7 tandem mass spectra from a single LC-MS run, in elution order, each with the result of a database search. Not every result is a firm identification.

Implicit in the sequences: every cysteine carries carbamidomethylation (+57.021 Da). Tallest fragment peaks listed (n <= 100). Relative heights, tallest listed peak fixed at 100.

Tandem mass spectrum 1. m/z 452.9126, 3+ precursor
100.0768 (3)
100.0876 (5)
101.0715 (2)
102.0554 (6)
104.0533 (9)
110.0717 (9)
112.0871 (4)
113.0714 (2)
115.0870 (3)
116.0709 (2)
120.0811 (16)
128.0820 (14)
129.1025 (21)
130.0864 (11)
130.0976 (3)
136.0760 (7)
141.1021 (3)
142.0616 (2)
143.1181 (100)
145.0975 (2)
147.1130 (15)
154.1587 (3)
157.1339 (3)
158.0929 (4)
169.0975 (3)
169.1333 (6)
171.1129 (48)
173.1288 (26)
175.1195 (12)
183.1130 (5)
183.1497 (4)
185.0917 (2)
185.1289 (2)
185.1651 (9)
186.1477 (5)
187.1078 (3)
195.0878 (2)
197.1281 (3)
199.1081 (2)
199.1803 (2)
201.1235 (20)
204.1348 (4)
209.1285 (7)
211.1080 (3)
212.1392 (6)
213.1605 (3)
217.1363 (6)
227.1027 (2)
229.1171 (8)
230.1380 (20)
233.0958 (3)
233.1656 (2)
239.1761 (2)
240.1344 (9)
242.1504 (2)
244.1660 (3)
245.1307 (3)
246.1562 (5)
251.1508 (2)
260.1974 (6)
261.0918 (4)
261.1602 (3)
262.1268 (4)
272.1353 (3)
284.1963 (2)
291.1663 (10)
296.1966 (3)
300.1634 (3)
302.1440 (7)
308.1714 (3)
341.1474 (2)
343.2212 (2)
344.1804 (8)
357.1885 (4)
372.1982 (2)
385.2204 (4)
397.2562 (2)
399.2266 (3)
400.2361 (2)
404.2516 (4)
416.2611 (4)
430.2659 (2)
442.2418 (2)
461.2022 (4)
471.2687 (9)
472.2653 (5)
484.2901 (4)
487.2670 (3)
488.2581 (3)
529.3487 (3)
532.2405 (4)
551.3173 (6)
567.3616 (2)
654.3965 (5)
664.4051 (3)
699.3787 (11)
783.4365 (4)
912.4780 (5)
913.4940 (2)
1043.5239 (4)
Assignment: ISLMEESIGHLK
P(correct): 99%
Formula: C59H101N15O19S; Calculated monoisotopic mass: 1355.7119 Da; Bonds covered: 9 of 11; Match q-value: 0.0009; Neutral mass: 1355.716 Da
Matched peaks:
y1	147.1130
y2	260.1974
y3	397.2562
y5	567.3616
y6	654.3965
y7	783.4365
y8	912.4780
y9	1043.5239
b2	201.1235
y1-H2O	129.1025
y1-NH3	130.0864
b2-H2O	183.1130
b3-H2O	296.1966
a2	173.1288
immonium E	102.0554
immonium M	104.0533
immonium H	110.0717

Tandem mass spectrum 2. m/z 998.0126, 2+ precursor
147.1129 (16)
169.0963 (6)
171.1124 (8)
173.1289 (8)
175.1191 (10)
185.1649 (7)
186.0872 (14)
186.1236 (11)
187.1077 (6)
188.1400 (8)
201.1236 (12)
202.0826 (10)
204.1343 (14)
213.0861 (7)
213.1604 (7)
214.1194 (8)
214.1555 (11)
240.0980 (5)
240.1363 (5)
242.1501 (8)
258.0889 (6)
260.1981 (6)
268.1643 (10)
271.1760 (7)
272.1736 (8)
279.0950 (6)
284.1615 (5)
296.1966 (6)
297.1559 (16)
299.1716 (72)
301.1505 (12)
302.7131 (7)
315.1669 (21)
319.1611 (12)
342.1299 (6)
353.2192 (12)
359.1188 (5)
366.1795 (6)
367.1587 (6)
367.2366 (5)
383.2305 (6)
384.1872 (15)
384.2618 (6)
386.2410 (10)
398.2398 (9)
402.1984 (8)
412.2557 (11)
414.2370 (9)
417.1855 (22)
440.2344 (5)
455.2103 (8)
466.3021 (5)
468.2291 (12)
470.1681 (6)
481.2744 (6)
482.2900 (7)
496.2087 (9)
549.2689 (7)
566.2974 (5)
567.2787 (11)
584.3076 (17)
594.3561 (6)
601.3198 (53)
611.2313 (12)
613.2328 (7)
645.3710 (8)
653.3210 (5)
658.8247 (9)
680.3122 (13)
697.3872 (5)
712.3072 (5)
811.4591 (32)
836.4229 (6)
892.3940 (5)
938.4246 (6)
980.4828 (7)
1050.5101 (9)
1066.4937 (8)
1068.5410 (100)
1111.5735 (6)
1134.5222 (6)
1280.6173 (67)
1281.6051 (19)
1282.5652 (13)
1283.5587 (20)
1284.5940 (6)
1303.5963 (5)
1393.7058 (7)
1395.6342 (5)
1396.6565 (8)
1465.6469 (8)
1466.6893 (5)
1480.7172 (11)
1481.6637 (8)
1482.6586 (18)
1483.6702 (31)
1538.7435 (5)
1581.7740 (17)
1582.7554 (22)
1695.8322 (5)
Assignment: ISNVTSLPDPCPLPDEIK
P(correct): 99%
Formula: C87H143N21O30S; Calculated monoisotopic mass: 1994.0030 Da; Bonds covered: 12 of 17; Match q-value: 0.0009; Neutral mass: 1994.011 Da
Matched peaks:
y1	147.1129
y2	260.1981
y5	601.3198
y7	811.4591
y9	1068.5410
y11	1280.6173
y12	1393.7058
y13	1480.7172
y14	1581.7740
b2	201.1236
b3	315.1669
b4	414.2370
b12	1281.6051
b3-H2O	297.1559
b6-H2O	584.3076
b7-H2O	697.3872
a2	173.1289
a4	386.2410
int. SNV	301.1505
int. PDE	342.1299
int. SNVT	402.1984
int. PCPL	468.2291
int. PDPC	470.1681
int. PDPCPL	680.3122

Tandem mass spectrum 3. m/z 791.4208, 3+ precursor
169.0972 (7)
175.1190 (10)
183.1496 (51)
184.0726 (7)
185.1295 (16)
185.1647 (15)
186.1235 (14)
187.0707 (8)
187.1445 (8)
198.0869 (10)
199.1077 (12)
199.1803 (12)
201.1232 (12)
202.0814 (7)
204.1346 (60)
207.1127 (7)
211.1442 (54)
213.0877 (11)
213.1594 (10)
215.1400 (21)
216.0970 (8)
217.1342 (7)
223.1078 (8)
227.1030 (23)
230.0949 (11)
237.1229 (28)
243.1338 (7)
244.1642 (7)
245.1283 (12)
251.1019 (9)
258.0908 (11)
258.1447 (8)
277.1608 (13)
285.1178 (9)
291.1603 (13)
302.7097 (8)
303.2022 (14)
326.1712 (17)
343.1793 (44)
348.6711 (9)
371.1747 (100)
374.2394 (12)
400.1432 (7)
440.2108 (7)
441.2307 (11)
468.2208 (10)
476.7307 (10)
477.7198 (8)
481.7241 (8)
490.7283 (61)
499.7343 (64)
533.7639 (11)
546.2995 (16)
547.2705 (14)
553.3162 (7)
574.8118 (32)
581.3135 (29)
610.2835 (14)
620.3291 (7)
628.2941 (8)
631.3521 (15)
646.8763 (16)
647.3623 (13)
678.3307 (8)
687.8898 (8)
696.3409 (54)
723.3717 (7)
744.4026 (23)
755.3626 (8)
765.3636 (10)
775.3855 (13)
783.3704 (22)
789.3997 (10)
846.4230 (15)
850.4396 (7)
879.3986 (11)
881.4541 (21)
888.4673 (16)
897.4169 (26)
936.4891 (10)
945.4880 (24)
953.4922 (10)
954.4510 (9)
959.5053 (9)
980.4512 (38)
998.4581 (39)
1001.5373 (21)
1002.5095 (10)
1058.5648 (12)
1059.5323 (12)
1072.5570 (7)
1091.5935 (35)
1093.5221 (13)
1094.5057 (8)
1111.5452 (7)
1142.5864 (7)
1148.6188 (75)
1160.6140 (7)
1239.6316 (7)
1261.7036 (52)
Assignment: EHLAMMERILGPIPQHMIQK
P(correct): 65%
Neutral mass: 2371.241 Da
Matched peaks:
y7	881.4541
y7++	441.2307
y9	1091.5935
y9++	546.2995
y10	1148.6188
y10++	574.8118
y11	1261.7036
y11++	631.3521
y12++	687.8898
b8	998.4581
b8++	499.7343
b9	1111.5452
y2-NH3	258.1447
b8-H2O	980.4512
b8-H2O++	490.7283
b9-H2O	1093.5221
b9-NH3	1094.5057
b9-H2O++	547.2705
b15-NH3++	850.4396

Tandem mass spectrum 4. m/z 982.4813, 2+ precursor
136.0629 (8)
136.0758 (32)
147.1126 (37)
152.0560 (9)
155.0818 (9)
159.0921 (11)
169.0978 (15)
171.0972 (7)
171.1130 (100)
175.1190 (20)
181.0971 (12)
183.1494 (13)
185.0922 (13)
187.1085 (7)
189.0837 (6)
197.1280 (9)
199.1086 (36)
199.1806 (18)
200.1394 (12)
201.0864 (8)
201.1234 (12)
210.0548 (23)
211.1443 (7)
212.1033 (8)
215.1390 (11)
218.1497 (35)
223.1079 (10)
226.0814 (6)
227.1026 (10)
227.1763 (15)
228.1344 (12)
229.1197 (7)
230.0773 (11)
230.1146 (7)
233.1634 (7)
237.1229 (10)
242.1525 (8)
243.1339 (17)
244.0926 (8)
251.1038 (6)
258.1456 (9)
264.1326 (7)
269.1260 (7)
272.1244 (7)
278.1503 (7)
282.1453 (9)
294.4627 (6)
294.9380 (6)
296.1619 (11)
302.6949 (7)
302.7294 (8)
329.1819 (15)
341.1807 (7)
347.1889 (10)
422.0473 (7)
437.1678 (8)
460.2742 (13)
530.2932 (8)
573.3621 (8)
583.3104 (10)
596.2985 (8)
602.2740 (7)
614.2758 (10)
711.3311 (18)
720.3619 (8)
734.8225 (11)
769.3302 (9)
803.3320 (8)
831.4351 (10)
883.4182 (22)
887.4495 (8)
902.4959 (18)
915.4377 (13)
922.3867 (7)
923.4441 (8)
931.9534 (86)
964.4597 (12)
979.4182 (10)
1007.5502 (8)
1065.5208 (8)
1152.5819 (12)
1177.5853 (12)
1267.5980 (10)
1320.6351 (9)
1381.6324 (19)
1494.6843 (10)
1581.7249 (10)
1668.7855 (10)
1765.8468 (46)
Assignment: TPPSSLNDSYAEELLEAK
P(correct): 99%
Formula: C85H134N20O33; Calculated monoisotopic mass: 1962.9422 Da; Bonds covered: 13 of 17; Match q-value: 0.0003; Neutral mass: 1962.948 Da
Matched peaks:
y1	147.1126
y2	218.1497
y3	347.1889
y4	460.2742
y5	573.3621
y7	831.4351
y8	902.4959
y10	1152.5819
y11	1267.5980
y12	1381.6324
y15	1668.7855
y16	1765.8468
y16++	883.4182
y17++	931.9534
b2	199.1086
b3	296.1619
b6	583.3104
y2-H2O	200.1394
y2-NH3	201.1234
y3-H2O	329.1819
y17-NH3++	923.4441
b2-H2O	181.0971
b3-H2O	278.1503
a2	171.1130
int. PS	185.0922
int. LL-CO	199.1806
int. AE	201.0864
int. EL-CO	215.1390
int. SY-CO	223.1079
int. LL	227.1763
int. LN	228.1344
int. ND	230.0773
int. EL	243.1339
int. SY	251.1038
int. PPS-H2O	264.1326
int. PSS	272.1244
int. PPS	282.1453
int. DSYA	437.1678
int. PPSSLN	596.2985
int. PSSLND	614.2758
immonium Y	136.0758

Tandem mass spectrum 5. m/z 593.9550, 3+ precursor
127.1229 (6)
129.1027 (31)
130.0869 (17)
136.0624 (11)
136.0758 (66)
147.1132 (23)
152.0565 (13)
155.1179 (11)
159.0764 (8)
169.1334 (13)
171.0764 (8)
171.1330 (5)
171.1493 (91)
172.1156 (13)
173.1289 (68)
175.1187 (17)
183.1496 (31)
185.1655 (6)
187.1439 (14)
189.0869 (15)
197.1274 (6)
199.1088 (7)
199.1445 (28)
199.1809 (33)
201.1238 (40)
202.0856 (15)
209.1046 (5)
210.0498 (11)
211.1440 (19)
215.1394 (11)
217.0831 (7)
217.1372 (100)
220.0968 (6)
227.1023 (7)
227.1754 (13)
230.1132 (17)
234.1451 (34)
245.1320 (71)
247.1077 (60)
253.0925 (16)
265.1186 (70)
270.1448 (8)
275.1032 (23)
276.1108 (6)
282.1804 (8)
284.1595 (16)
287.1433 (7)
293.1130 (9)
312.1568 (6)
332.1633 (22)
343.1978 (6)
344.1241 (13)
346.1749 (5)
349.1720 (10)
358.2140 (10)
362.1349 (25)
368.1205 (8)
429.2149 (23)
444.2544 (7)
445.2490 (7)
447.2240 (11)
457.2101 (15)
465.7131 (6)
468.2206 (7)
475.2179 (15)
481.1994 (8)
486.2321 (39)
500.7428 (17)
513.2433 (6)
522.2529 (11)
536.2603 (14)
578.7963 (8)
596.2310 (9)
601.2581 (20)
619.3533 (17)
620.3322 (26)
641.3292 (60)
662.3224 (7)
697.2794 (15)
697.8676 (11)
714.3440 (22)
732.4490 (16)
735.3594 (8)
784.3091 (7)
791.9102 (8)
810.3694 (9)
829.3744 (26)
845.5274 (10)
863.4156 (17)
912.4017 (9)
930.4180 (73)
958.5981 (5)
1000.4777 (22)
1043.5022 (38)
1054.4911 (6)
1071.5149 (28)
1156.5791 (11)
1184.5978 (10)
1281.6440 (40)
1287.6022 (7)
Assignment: EYSIMLITDLDHDSK
P(correct): 99%
Formula: C77H122N18O28S; Calculated monoisotopic mass: 1778.8397 Da; Bonds covered: 11 of 14; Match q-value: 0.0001; Neutral mass: 1778.843 Da
Matched peaks:
y1	147.1132
y2	234.1451
y3	349.1720
y4	486.2321
y5	601.2581
y6	714.3440
y7	829.3744
y8	930.4180
y8++	465.7131
y9	1043.5022
y9++	522.2529
y10	1156.5791
y10++	578.7963
b2	293.1130
y1-H2O	129.1027
y1-NH3	130.0869
y4-H2O	468.2206
y8-H2O	912.4017
y9-H2O++	513.2433
b2-H2O	275.1032
b3-H2O	362.1349
b4-H2O	475.2179
a2	265.1186
int. SIM	332.1633
int. IML	358.2140
int. DHD	368.1205
int. SIML	445.2490
immonium Y	136.0758

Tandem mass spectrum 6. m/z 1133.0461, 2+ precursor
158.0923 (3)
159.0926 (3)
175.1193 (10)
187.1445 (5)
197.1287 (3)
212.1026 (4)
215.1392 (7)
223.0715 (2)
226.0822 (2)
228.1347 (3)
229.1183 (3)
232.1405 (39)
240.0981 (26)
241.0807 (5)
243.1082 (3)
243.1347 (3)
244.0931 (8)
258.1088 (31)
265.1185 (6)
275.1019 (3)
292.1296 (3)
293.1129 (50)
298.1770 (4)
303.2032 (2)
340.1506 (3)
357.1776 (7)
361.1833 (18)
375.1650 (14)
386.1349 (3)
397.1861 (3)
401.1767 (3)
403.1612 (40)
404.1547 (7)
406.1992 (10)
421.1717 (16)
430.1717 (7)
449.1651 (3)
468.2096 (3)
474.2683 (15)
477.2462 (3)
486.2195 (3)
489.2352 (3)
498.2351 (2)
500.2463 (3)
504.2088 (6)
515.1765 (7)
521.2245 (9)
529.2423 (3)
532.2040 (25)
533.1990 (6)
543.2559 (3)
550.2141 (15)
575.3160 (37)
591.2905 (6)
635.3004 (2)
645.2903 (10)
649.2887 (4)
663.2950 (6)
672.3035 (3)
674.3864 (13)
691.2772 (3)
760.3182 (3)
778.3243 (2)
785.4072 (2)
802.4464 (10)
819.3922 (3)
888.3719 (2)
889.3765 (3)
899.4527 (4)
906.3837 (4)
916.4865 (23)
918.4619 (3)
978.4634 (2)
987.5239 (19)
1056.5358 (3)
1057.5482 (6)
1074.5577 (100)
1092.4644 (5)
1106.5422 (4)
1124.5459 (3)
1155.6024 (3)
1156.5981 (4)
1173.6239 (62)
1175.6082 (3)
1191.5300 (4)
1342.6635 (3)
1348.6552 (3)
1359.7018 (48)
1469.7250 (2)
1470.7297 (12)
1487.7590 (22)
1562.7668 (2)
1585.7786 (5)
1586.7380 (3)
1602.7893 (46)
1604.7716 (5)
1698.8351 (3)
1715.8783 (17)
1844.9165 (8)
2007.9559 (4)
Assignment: EQYEIDQWVSANQVTLEGR
P(correct): 99%
Formula: C98H149N27O35; Calculated monoisotopic mass: 2264.0709 Da; Bonds covered: 17 of 18; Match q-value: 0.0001; Neutral mass: 2264.078 Da
Matched peaks:
y1	175.1193
y2	232.1405
y3	361.1833
y4	474.2683
y5	575.3160
y6	674.3864
y7	802.4464
y8	916.4865
y9	987.5239
y10	1074.5577
y11	1173.6239
y12	1359.7018
y13	1487.7590
y14	1602.7893
y15	1715.8783
y16	1844.9165
b2	258.1088
b3	421.1717
b4	550.2141
b5	663.2950
b6	778.3243
b7	906.3837
b8	1092.4644
b9	1191.5300
y1-NH3	158.0923
y8-NH3	899.4527
y10-H2O	1056.5358
y11-NH3	1156.5981
y13-NH3	1470.7297
y15-NH3	1698.8351
b2-H2O	240.0981
b2-NH3	241.0807
b3-H2O	403.1612
b4-H2O	532.2040
b5-H2O	645.2903
b6-H2O	760.3182
b7-H2O	888.3719
a5	635.3004
int. TL-CO	187.1445
int. TL-H2O	197.1287
int. TL	215.1392
int. QV	228.1347
int. ID	229.1183
int. NQ	243.1082
int. EI	243.1347
int. DQ	244.0931
int. YE-CO	265.1185
int. YE-H2O	275.1019
int. QY	292.1296
int. YE	293.1129
int. IDQ	357.1776
int. SANQ	401.1767
int. YEI	406.1992
int. DQW	430.1717
int. EIDQ	486.2195
int. YEID	521.2245
int. DQWV	529.2423
int. IDQW	543.2559
immonium W	159.0926

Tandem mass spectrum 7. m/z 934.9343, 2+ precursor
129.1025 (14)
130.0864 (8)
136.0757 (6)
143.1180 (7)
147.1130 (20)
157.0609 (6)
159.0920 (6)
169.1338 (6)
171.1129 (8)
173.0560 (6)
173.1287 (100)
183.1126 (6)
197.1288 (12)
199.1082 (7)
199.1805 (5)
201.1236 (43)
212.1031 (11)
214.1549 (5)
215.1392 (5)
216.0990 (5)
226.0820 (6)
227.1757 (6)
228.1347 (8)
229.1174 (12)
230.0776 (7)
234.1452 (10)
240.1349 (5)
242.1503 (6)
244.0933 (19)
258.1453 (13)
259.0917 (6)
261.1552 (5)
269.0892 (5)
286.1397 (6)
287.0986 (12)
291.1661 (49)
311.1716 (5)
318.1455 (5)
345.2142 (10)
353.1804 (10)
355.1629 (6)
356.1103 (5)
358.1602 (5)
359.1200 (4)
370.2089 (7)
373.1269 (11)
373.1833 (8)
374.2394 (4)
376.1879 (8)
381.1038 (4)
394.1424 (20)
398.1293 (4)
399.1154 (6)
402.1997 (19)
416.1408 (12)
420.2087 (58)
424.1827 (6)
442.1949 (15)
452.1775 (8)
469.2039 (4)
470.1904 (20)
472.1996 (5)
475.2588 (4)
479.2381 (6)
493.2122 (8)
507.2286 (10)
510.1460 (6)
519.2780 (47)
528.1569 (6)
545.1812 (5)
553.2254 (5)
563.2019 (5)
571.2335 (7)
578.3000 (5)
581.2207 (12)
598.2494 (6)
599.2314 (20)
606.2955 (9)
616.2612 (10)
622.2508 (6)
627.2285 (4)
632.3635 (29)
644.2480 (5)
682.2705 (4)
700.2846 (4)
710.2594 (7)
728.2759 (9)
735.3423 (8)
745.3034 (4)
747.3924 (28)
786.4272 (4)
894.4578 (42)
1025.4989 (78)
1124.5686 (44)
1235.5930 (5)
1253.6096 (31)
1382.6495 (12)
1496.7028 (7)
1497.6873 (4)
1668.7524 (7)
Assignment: SLGDNEEVMFDIVEGSK
P(correct): 99%
Formula: C79H125N19O31S; Calculated monoisotopic mass: 1867.8510 Da; Bonds covered: 15 of 16; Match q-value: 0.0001; Neutral mass: 1867.854 Da
Matched peaks:
y1	147.1130
y2	234.1452
y3	291.1661
y4	420.2087
y5	519.2780
y6	632.3635
y7	747.3924
y8	894.4578
y9	1025.4989
y10	1124.5686
y11	1253.6096
y12	1382.6495
y13	1496.7028
y15	1668.7524
b2	201.1236
b3	258.1453
b6	616.2612
b7	745.3034
y1-H2O	129.1025
y1-NH3	130.0864
y4-H2O	402.1997
y11-H2O	1235.5930
b2-H2O	183.1126
b3-H2O	240.1349
b4-H2O	355.1629
b5-H2O	469.2039
b5-NH3	470.1904
b6-H2O	598.2494
b6-NH3	599.2314
b7-NH3	728.2759
a2	173.1287
int. LG-CO	143.1180
int. LG	171.1129
int. GD	173.0560
int. NE-CO	216.0990
int. NE-H2O	226.0820
int. EV	229.1174
int. DN	230.0776
int. NE	244.0933
int. EE	259.0917
int. LGD	286.1397
int. GDN	287.0986
int. EEV	358.1602
int. DNE	359.1200
int. FDI	376.1879
int. MFD	394.1424
int. GDNE	416.1408
int. FDIV	475.2588
int. VMFD	493.2122
int. EVMF	507.2286

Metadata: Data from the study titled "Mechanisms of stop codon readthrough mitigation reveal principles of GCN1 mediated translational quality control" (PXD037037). The study covers Caenorhabditis elegans and Homo sapiens. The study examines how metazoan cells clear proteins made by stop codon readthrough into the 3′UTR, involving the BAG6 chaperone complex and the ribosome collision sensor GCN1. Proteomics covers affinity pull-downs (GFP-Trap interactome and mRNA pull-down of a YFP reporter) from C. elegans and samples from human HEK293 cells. Digest: trypsin. Instrument and fragmentation method: Q Exactive HF, HCD.